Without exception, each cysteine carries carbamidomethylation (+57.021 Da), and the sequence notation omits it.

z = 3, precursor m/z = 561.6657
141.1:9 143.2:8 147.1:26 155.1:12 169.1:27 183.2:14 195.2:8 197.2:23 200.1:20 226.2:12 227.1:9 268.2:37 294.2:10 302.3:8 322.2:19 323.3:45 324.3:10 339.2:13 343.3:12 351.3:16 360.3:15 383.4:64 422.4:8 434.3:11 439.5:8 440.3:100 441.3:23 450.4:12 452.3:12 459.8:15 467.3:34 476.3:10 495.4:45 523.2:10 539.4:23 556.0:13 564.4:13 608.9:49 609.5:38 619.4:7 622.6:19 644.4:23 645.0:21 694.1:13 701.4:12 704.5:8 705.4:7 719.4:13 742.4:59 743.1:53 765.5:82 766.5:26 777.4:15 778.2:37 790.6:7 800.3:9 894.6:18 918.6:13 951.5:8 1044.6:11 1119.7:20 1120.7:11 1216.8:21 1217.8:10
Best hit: KAPVAPPKEPEVPPVK (0.99)
PTMs: none
Formula: C79H131N19O21
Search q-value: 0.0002
Source protein: Isoform 12 of Titin (TTN, Q8WZ42-12)
Location: 12162-12177
Observed mass: 1681.975 Da
Fragment annotation:
mz,ion
440.3,y4
765.5,y7
383.4,y7(2+)
742.4,y14(2+)
608.9,y11(2+)
495.4,y14(3+)
778.2,y15(2+)
467.3,b5
147.1,y1
766.5,y7 iso1
539.4,y5
644.4,y12(2+) or b7-NH3
441.3,y4 iso1
1216.8,y11
200.1,b2
1119.7,y10
622.6,b12(2+)
894.6,y8
459.8,b9(2+)
183.2,b2-NH3
694.1,y13(2+)
918.6,b9
556.0,prec-H2O(3+)
719.4,b14(2+)
564.4,b6
343.3,y3
1120.7,y10 iso1
1217.8,y11 iso1
422.4,y4-H2O

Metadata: Organism(s): Homo sapiens. Conditions of this sample: material: skeletal muscle biopsy; clinical group: healthy (no neuromuscular disorder); extract: whole tissue protein lysate, tryptic digest. Digest: trypsin. Tandem mass spectra were obtained on Orbitrap Fusion Lumos by means of HCD fragmentation. Fragment tolerance: 0.5 m/z.